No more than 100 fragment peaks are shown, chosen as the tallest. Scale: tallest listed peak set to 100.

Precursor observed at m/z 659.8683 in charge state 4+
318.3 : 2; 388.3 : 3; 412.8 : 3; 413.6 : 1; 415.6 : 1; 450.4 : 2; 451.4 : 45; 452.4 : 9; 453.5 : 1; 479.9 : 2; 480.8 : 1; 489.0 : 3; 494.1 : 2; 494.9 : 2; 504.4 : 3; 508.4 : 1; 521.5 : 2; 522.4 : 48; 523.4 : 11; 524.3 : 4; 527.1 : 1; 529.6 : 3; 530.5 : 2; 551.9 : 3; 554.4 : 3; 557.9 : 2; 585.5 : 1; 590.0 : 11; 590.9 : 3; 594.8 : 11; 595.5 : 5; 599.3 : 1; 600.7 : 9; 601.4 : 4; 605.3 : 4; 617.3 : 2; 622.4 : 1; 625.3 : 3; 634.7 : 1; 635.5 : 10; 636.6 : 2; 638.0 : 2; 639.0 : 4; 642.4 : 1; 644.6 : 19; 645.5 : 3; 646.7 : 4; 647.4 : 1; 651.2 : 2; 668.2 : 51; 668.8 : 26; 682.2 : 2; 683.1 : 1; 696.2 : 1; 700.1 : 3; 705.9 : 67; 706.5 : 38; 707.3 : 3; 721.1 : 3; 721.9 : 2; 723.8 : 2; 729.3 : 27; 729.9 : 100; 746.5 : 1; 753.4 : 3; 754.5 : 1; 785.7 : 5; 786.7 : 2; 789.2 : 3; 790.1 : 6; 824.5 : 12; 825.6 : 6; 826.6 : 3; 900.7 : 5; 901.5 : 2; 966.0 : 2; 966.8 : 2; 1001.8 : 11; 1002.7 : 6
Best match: [+304.2071]-TTDMAPSK[+304.2071]ETEMALAK[+304.2071], 0.99
Formula: C95[13C]21H197N21[15N]6O36S2; Monoisotopic mass: 2635.4383 Da; Explained intensity: 34%; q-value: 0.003; Source protein: Microtubule-associated protein 4 (MAP4, P27816); Stretches of unproven order: T1-M4, P6-K8, T10-E11
Peaks accounted for:
451.4	y1+
452.4	y1+ M+1
504.4	y2-H2O+
522.4	y2+
523.4	y2+ M+1
590.0	y8-H2O++
635.5	y3+
636.6	y3+ M+1
706.5	y4+
707.3	y4+ M+1
721.1	b8++
753.4	b4+
754.5	b4+ M+1
785.7	b9++
824.5	b5+
825.6	b5+ M+1
900.7	b11++
1001.8	b13++

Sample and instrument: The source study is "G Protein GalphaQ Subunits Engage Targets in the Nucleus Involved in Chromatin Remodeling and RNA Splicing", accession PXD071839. The sample is from Homo sapiens. Sample details: strain: HEK293A; material: cells; extract: streptavidin pulldown of biotinylated proteins; multiplexed conditions: Galphaq(Q209L)-TurboID, Galphaq(wild type)-TurboID, TurboID-CaaX control. The protease here was trypsin. Instrument = Orbitrap Fusion; fragmentation = CID. Low-resolution MS/MS; allow 0.5 m/z on fragment masses.